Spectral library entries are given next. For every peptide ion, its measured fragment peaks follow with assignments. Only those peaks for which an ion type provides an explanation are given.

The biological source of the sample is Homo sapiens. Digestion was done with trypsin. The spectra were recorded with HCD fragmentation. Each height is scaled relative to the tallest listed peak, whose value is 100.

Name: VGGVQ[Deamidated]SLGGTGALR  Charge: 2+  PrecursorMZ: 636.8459
129.102 34 a2;
157.097 21 b2;
173.128 17 internal-SL-CO;
175.119 22 y1;
186.123 11 a3;
201.123 19 internal-SL;
214.118 55 b3;
228.134 2 internal-LGG;
229.118 8 internal-VQ[Deamidated];
230.113 3 internal-TGA;
271.176 6 y2-NH3;
285.192 39 a4;
286.139 2 internal-GVQ[Deamidated];
288.203 3 y2;
313.186 9 b4;
315.166 5 internal-SLGG;
343.161 13 internal-GGVQ[Deamidated];
343.197 5 internal-TGAL;
414.234 4 a5;
416.261 5 y4;
442.227 2 b5;
517.309 4 y5;
574.330 16 y6;
613.340 4 y7-H2O;
614.320 3 y7-NH3;
631.352 100 y7;
744.436 34 y8;
813.456 4 y9-H2O;
831.468 70 y9;
942.501 13 y10-H2O;
960.512 63 y10;
1059.580 3 y11;
1116.600 5 y12;
1117.602 6 y12+i;
1173.621 12 y13
Confidence: firm

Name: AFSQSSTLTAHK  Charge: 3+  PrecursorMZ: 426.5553
101.072 8 imm(Q);
110.072 16 imm(H);
120.081 100 imm(F);
129.103 6 y1-H2O;
130.086 5 y1-NH3;
147.113 10 y1;
188.103 2 internal-SQ-CO;
191.118 75 a2;
198.088 2 internal-SQ-H2O;
207.113 2 internal-FS-CO;
209.104 2 internal-AH;
216.098 34 internal-SQ;
219.113 20 b2;
235.107 2 internal-FS;
266.161 5 y2-H2O;
284.172 13 y2;
303.129 5 internal-SQS;
310.151 2 internal-TAH;
355.209 7 y3;
422.729 6 y8^2;
456.258 25 y4;
477.755 9 y9-H2O^2;
478.248 11 y9-NH3^2;
521.273 6 y10-H2O^2;
521.768 5 y10-NH3^2;
530.276 23 y10^2;
569.342 12 y5;
594.802 4 y11-H2O^2;
670.391 12 y6;
691.301 2 b7-H2O;
757.421 16 y7;
826.441 6 y8-H2O;
844.454 54 y8;
955.486 2 y9-NH3
Confidence: firm

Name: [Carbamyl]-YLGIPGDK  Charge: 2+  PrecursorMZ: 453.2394
127.087 2 internal-PG-CO;
129.102 14 y1-H2O;
130.086 8 y1-NH3;
136.075 67 imm(Y);
143.118 7 internal-LG-CO;
147.113 14 y1;
155.082 2 internal-PG;
171.113 4 internal-LG;
179.081 61 a1;
183.149 4 internal-IP-CO;
207.076 43 b1;
211.144 2 internal-IP;
244.130 2 y2-H2O;
262.139 5 y2;
270.108 10 internal-PGD;
319.161 4 y3;
320.159 8 b2;
377.181 7 b3;
398.203 8 y4-H2O;
416.213 100 y4;
529.298 4 y5;
586.318 47 y6;
699.402 24 y7
Confidence: firm